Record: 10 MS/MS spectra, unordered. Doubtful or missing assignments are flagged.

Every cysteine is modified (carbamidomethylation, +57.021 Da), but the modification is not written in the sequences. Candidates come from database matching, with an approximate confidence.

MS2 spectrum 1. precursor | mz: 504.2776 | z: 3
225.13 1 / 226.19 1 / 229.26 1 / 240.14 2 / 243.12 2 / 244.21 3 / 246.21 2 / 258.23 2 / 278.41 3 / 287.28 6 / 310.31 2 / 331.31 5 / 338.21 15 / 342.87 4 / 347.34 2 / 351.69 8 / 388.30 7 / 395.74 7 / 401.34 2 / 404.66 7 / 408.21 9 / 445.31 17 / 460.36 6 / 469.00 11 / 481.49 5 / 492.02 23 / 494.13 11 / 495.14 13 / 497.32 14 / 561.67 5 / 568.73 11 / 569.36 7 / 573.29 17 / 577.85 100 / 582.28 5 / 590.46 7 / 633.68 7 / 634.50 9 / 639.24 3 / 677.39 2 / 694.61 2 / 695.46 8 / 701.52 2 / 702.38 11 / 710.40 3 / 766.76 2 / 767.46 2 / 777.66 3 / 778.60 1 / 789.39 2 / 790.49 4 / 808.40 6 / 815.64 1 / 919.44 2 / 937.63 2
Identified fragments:
244.21,y2
331.31,y3
388.30,y4
445.31,y5
573.29,y6
287.28,y6^2
702.38,y7
351.69,y7^2
408.21,y8^2
577.85,y11^2
634.50,y12^2
582.28,b5
695.46,b6
808.40,b7
590.46,b11^2
338.21,b3-H2O
677.39,b6-H2O
790.49,b7-H2O
460.36,b8-H2O^2
Rank 1: EILPELLEQGGSPK isolated at M+1 (confident, 99%)
Formula: C67H112N16O23
Order not fixed by the main ion series: E1-I2, P4-E5, P13-K14

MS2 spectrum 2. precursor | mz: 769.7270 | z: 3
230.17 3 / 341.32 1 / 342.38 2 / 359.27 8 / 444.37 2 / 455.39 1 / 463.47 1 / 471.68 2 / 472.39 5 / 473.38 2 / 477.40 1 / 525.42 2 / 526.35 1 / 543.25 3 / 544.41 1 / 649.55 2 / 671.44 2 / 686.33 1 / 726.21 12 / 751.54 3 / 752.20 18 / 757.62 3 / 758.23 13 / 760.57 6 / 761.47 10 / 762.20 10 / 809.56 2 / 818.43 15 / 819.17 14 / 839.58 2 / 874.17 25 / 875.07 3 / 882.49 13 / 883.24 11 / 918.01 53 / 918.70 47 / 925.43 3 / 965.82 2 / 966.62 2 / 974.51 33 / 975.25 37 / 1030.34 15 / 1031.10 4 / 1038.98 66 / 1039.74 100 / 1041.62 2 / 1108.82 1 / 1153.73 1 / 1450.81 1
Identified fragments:
762.20,y7
925.43,y8
1450.81,y13
726.21,y13^2
761.47,y14^2
818.43,y15^2
882.49,y16^2
918.01,y17^2
974.51,y18^2
1038.98,y19^2
230.17,b2
359.27,b3
472.39,b4
543.25,b5
671.44,b6
809.56,y15-H2O^2
1030.34,y19-H2O^2 or y19-NH3^2
473.38,b4 isotope
544.41,b5 isotope
Rank 1: TQEIAQNAPSILDYLGDDSKK isolated at M+1 (fairly confident, 90%)
Formula: C99H160N26O37
Order not fixed by the main ion series: T1-Q2, P9-D13, L15-K21

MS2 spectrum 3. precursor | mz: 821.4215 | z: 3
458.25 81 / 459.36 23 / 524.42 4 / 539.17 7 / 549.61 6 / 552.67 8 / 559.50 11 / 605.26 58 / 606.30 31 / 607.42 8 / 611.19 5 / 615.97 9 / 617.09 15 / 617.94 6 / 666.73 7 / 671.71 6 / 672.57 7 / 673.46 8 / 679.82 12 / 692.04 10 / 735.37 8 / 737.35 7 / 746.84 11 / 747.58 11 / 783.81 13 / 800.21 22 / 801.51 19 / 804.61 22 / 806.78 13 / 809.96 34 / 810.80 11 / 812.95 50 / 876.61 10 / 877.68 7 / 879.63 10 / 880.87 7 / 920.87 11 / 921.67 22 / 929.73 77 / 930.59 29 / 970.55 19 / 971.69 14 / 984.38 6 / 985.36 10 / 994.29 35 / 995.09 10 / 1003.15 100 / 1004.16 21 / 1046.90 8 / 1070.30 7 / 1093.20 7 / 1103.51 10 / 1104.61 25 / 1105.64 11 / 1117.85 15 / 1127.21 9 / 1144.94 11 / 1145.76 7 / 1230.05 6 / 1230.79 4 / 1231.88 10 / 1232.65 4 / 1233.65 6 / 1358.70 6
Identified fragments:
458.25,y3
605.26,y4
524.42,y8^2
1104.61,y9
617.09,y10^2
746.84,y12^2
783.81,y21^3
970.55,b10
559.50,b11^2
1230.79,b12
615.97,b12^2
1358.70,b13
679.82,b13^2
929.73,b18^2
1003.15,b19^2
1144.94,b21^2
801.51,y6-NH3
994.29,b19-H2O^2
673.46,y11^2 or a7
459.36,y3 isotope
971.69,b10 isotope
1105.64,y9 isotope
Rank 1: LESGKGEVGIFIQGNN[+0.9840]NVFPWR (doubtful, 35%); or LESGKGEVGIFIQGN[+0.9840]NNVFPWR (doubtful, 35%); or LESGKGEVGIFIQGNNN[+0.9840]VFPWR (doubtful, 20%)
The fragments leave the site open.

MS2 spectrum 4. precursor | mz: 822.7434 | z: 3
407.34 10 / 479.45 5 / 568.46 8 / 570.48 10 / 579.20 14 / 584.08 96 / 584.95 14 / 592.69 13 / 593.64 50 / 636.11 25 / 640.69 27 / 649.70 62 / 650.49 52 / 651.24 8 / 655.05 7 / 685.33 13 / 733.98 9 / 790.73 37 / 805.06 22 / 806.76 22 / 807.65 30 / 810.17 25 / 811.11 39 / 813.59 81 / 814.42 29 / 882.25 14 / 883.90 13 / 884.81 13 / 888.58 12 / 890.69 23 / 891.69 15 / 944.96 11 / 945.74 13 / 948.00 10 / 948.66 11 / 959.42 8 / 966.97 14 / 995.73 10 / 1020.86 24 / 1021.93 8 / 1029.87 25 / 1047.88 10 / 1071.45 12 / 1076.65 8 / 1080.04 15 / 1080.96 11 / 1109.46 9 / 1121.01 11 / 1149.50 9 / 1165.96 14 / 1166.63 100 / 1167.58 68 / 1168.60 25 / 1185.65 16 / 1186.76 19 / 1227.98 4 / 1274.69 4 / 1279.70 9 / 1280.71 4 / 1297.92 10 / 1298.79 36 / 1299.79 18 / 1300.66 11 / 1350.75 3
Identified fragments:
407.34,y3
570.48,y4
685.33,y5
813.59,y7
1166.63,y11
584.08,y11^2
1279.70,y12
640.69,y12^2
1350.75,y13
883.90,y17^2
1185.65,b12
593.64,b12^2
1298.79,b13
649.70,b13^2
790.73,b16^2
890.69,b19^2
948.00,b20^2
1029.87,b21^2
1080.04,b22^2
1149.50,y11-NH3
814.42,y7 isotope
1167.58,y11 isotope
1299.79,b13 isotope
Rank 1: HFGIGADGVIFALPGQAGADYTMR isolated at M+2 (fairly confident, 90%)
Formula: C111H166N30O32S
Order not fixed by the main ion series: H1-D7, G8-F11, P14-Q16, G18-A19, M23-R24

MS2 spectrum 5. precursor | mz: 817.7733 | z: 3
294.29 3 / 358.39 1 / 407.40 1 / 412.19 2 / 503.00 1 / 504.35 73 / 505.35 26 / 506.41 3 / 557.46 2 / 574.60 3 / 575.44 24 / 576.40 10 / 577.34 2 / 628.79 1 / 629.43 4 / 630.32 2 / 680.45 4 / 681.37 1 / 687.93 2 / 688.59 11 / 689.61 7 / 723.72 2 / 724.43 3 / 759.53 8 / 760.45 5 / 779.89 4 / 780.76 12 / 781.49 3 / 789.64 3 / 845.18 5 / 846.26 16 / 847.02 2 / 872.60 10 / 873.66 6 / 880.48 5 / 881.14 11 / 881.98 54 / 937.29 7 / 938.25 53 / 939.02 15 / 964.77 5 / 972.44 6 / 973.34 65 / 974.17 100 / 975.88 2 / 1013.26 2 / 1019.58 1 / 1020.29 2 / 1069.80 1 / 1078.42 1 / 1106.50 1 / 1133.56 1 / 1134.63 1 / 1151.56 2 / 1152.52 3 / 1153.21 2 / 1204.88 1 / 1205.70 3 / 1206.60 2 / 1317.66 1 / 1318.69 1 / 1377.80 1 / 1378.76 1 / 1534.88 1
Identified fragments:
294.29,y2
504.35,y4
575.44,y5
688.59,y6
759.53,y7
872.60,y8
412.19,b4
629.43,b6
1106.50,b10
1205.70,b11
789.64,b15^2
846.26,b16^2
938.25,b18^2
973.34,b19^2
557.46,y5-H2O
680.45,b13-H2O^2
780.76,b15-H2O^2
964.77,b19-H2O^2
505.35,y4 isotope
576.40,y5 isotope
873.66,y8 isotope
1206.60,b11 isotope
Rank 1: AQLVGCPGCYVTASLLALAPLFK isolated at M+2 (confident, 99%)
Formula: C112H181N27O30S2
Order not fixed by the main ion series: A1-V4, G5-C6, P7-Y10, T12-L15, P20-L21, F22-K23

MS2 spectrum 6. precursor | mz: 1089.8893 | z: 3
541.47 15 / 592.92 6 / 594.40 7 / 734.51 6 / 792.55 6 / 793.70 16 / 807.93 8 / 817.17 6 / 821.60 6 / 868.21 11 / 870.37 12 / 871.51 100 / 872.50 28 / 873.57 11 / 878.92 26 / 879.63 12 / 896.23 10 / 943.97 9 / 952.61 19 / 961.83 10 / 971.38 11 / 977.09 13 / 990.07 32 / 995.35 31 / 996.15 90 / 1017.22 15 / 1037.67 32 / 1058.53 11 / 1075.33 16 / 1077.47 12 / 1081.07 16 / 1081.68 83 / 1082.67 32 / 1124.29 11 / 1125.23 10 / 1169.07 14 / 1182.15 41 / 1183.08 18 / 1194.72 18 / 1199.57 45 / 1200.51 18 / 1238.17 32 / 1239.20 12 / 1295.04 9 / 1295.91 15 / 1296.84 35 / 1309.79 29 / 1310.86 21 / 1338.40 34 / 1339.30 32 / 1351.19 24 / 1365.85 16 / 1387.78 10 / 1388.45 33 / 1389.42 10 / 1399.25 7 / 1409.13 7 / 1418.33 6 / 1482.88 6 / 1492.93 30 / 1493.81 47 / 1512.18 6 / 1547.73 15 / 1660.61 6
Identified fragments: no ion series assigned
Rank 1: unknown

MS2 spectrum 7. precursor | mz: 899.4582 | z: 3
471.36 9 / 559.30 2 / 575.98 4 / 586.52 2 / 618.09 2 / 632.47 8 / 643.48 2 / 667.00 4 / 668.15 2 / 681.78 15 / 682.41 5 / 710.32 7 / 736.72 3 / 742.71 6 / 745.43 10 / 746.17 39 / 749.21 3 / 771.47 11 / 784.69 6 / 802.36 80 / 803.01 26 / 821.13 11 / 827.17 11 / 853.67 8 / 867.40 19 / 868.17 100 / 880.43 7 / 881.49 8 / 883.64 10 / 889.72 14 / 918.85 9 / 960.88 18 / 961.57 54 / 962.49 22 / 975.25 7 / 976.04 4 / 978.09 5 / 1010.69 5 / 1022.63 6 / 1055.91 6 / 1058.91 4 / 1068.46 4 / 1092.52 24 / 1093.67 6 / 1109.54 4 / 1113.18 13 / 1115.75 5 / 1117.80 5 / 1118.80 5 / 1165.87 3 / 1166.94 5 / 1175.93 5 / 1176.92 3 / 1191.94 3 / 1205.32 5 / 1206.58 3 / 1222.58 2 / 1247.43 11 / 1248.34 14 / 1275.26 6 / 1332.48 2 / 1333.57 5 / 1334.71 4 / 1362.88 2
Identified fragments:
471.36,y4
586.52,y5
961.57,y8
1092.52,y9
1333.57,y12
771.47,y21^3
632.47,b12^2
1362.88,b13
681.78,b13^2
746.17,b15^2
802.36,b16^2
868.17,b17^2
1113.18,b21^2
1275.26,b24^2
867.40,b8-H2O
962.49,y8 isotope
1093.67,y9 isotope
1334.71,y12 isotope
Rank 1: TLVAYHEAGHALVGALMPDYDPVQK isolated at M+1 (confident, 99%)
Formula: C122H187N31O36S
Order not fixed by the main ion series: T1-A4, Y5-L12, G14-A15, P18-Y20, P22-Q24

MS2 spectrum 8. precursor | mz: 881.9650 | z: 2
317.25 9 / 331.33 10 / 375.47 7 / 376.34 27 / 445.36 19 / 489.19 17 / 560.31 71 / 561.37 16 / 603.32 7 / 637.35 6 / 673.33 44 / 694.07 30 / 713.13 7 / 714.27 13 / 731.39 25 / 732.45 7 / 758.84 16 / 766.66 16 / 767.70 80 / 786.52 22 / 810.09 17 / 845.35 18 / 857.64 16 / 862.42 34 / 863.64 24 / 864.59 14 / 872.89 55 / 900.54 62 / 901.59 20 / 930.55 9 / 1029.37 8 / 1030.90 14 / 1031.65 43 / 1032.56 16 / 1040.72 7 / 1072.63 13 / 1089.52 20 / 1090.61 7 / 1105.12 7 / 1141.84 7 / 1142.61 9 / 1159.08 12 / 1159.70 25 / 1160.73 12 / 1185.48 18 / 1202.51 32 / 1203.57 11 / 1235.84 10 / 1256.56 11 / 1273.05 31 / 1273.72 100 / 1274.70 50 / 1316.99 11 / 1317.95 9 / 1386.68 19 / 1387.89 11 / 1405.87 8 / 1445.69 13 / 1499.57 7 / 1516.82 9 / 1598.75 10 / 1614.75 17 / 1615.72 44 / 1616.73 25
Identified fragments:
560.31,y4
673.33,y5
786.52,y6
900.54,y7
767.70,y12^2
862.42,b7
1089.52,b9
1202.51,b10
1615.72,b13
1516.82,y12-H2O
758.84,y12-H2O^2
731.39,b6-NH3
845.35,b7-NH3
1185.48,b10-NH3
1598.75,b13-NH3
872.89,prec-H2O^2
561.37,y4 isotope
732.45,b6-NH3 isotope
901.59,y7 isotope
1090.61,b9 isotope
1203.57,b10 isotope
1616.73,b13 isotope
Rank 1: ARFDEENNILWARK isolated at M+1 (fairly confident, 85%)
Formula: C78H120N24O23
Order not fixed by the main ion series: A1-R2, F3-N7, W11-R13

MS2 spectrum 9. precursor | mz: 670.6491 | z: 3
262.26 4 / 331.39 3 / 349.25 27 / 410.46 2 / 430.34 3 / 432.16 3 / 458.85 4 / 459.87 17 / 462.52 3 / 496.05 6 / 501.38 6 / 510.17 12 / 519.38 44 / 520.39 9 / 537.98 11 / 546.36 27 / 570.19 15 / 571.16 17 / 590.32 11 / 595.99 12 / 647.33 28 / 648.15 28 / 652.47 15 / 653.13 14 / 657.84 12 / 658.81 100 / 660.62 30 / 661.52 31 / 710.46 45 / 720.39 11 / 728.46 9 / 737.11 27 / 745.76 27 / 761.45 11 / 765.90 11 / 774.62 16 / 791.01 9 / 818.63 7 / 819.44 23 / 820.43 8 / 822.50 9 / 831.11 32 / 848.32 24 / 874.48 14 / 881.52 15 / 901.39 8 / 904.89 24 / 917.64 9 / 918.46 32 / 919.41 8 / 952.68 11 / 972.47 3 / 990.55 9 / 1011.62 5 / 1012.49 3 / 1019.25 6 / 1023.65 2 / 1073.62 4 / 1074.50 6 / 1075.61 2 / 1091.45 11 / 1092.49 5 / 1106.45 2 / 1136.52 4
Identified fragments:
262.26,y2
349.25,y3
519.38,y5
590.32,y6
647.33,y7
761.45,y8
990.55,y10
496.05,y10^2
1091.45,y11
546.36,y11^2
595.99,y12^2
720.39,b7
819.44,b8
918.46,b9
510.17,b10^2
710.46,b14^2
774.62,b16^2
831.11,b17^2
874.48,b18^2
972.47,y10-H2O
1073.62,y11-H2O
1074.50,y11-NH3
818.63,y16-H2O^2
952.68,y19-H2O^2
737.11,b15-H2O^2 or y15-H2O^2
745.76,b15^2 or y15^2
520.39,y5 isotope
820.43,b8 isotope
919.41,b9 isotope
1075.61,y11-NH3 isotope
1092.49,y11 isotope
Rank 1: SPNGYSNVVTNDNGAGLSSR isolated at M+1 (confident, 99%)
Formula: C81H129N27O33
Order not fixed by the main ion series: S1-N7, N11-D12, S19-R20

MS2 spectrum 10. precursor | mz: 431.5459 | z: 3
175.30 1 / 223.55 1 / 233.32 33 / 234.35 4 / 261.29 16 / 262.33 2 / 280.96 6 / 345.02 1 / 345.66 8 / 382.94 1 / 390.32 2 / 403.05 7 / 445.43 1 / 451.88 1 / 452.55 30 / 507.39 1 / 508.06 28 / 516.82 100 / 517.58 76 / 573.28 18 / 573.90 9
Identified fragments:
403.05,y7^2
452.55,b8^2
508.06,y9-H2O^2 or b9-H2O^2
516.82,y9^2 or b9^2
573.28,b10^2 or y10-H2O^2
Rank 1: QMLDSAEQEIK isolated at M+1 (tentative, 55%)

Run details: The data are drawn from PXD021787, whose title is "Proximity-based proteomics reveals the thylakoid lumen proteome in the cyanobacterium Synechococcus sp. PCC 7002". The study covers Synechococcus sp. and Picosynechococcus sp. PCC 7002. Proteins were cut into peptides with trypsin. For these measurements the instrument was Q Exactive HF-X. Low-resolution MS/MS; allow 0.5 m/z on fragment masses.